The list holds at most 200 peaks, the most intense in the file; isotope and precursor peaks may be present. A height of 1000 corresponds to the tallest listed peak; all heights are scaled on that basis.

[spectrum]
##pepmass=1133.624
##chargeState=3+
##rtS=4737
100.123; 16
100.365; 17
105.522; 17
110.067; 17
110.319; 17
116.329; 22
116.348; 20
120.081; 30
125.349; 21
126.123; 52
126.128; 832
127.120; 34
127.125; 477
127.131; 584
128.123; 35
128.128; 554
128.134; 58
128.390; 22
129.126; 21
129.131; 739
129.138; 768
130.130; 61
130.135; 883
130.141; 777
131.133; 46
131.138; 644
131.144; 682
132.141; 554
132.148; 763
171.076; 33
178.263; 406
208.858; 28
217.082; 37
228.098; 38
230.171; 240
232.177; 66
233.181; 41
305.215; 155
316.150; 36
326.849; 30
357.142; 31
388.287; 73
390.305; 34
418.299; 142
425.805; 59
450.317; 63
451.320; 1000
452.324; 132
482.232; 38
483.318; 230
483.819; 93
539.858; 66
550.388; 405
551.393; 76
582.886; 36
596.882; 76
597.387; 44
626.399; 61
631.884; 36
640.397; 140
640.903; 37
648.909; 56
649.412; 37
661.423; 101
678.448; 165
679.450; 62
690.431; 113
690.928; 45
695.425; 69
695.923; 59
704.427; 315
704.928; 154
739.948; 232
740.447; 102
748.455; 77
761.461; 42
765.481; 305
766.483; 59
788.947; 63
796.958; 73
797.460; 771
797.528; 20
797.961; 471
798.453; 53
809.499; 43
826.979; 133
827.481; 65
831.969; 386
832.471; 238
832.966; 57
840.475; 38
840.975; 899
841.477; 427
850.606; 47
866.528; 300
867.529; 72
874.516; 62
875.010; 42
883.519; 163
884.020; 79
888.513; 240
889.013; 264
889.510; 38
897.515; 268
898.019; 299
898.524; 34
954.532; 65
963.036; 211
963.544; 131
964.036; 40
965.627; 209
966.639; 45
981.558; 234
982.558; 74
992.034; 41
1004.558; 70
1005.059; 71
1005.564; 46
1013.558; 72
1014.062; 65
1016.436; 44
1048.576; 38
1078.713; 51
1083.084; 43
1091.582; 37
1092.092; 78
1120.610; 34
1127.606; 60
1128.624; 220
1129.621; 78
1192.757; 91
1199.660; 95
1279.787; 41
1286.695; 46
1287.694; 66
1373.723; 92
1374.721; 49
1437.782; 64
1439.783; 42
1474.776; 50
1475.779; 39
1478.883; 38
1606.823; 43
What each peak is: y1 (451.32) | y2 (550.39) | y3 (678.45) | y4 (765.48) | y5 (866.53) | y6 (981.56) | y7 (1128.62) | y8 (1199.66) | y9 (1286.70) | y10 (1373.72) | y11 (1474.78) | b1 (418.30) | b2 (850.61) | b2^2+ (425.81) | b3 (965.63) | b3^2+ (483.32) | b4 (1078.71) | b4^2+ (539.86) | b5 (1192.76) | b5^2+ (596.88) | b6 (1279.79) | b6^2+ (640.40) | b7^2+ (704.43) | b8 (1478.88) | b8^2+ (739.95) | b9^2+ (797.46) | b10^2+ (840.98) | b11^2+ (897.52) | b12^2+ (963.04) | b13^2+ (1013.56) | y3-NH3 (661.42) | y4-NH3 (748.46) | b6-NH3^2+ (631.88) | b7-H2O^2+ (695.43) | b9-NH3^2+ (788.95) | b10-H2O^2+ (831.97) | b11-H2O^2+ (888.51) | b12-NH3^2+ (954.53) | b13-H2O^2+ (1004.56) | b15-H2O^2+ (1091.58) | a1 (390.31) | precursor-H2O^3+ (1127.61) | int DT (217.08) | int DSL (316.15) | immonium F (120.08) | tag ion (305.22) | reporter (126.12) | reporter (126.13) | reporter (127.12) | reporter (127.13) | reporter (127.13) | reporter (128.12) | reporter (128.13) | reporter (128.13) | reporter (129.13) | reporter (129.13) | reporter (129.14) | reporter (130.13) | reporter (130.14) | reporter (130.14) | reporter (131.13) | reporter (131.14) | reporter (131.14) | reporter (132.14) | reporter (132.15) | y1 M+1 (452.32) | b3^2+ M+1 (483.82) | y2 M+1 (551.39) | b5^2+ M+1 (597.39) | b6^2+ M+1 (640.90) | y3 M+1 (679.45) | b7-H2O^2+ M+1 (695.92) | b7^2+ M+1 (704.93) | b8^2+ M+1 (740.45) | y4 M+1 (766.48) | b9^2+ M+1 (797.96) | b10-H2O^2+ M+1 (832.47) | b10-H2O^2+ M+2 (832.97) | b10^2+ M+1 (841.48) | y5 M+1 (867.53) | b11-H2O^2+ M+1 (889.01) | b11-H2O^2+ M+2 (889.51) | b11^2+ M+1 (898.02) | b11^2+ M+2 (898.52) | b12^2+ M+1 (963.54) | b3 M+1 (966.64) | y6 M+1 (982.56) | b13-H2O^2+ M+1 (1005.06) | b13-H2O^2+ M+2 (1005.56) | b13^2+ M+1 (1014.06) | b15-H2O^2+ M+1 (1092.09) | y7 M+1 (1129.62) | y9 M+1 (1287.69) | y10 M+1 (1374.72) | y11 M+1 (1475.78)
Sequences that fit: {"(tmtpro)-LK(tmtpro)DLNSQADSLMTSSAFDTSQVK(tmtpro)": 0.90}
Matched intensity: 88% | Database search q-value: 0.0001 | Protein's organism: Mus musculus | Precursor neutral mass: 3397.850 Da | Residues the ladder does not order: none

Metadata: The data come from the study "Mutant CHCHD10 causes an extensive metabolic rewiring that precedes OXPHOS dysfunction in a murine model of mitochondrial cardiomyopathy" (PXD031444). The sample under study is from Mus musculus. Recorded for this sample: material: heart. Protein cleavage by trypsin. Acquisition: HCD on Orbitrap Fusion Lumos.